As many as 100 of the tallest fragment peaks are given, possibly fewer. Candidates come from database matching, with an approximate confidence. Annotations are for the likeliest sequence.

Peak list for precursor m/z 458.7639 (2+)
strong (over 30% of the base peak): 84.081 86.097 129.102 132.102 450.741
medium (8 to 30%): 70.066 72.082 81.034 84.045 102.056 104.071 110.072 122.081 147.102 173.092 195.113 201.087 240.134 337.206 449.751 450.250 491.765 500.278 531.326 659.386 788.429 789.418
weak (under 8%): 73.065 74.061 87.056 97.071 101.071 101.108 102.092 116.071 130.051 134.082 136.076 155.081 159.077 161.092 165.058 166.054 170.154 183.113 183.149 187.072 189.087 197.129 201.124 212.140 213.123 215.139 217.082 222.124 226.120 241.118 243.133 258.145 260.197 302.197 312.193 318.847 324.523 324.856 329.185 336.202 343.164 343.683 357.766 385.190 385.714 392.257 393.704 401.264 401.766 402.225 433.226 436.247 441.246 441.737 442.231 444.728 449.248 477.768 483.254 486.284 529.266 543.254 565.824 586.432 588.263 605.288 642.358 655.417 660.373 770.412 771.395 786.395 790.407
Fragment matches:
132.102: y1 +L
531.326: y5
659.386: y6 +Q
788.429: y7 +E
258.145: b2 +KE
343.683: b6(2+)
642.358: y6-17
770.412: y7-18
771.395: y7-17
385.714: y7-18(2+)
240.134: b2-18
241.118: b2-17
101.108: a1
450.250: precursor-17(2+)
72.082: imm(V)
84.045: imm(E-18)
84.081: imm(K-17)
86.097: imm(L/I)
101.071: imm(Q)
102.056: imm(E)
First choice: KEQGSRVL
Estimated confidence: fairly confident
Modifications: none
Elemental formula: C38H69N13O13
Error: -0.6 ppm
Share of listed intensity explained: 40%
Backbone bonds with an ion: 5 of 7
Residues whose order the peaks leave open: G4-R6

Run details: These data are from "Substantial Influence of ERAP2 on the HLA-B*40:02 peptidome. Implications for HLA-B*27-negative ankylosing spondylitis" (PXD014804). Sample: Homo sapiens. Sample details: strain: HMy2.C1R transfected with HLA-B*40:02; material: B lymphoblastoid cells; extract: HLA class I-bound peptides (W6/32 immunoaffinity, acid elution). Note that the peptides were measured with no protease digestion. Peptides were fragmented with HCD and the spectra were recorded on Q Exactive.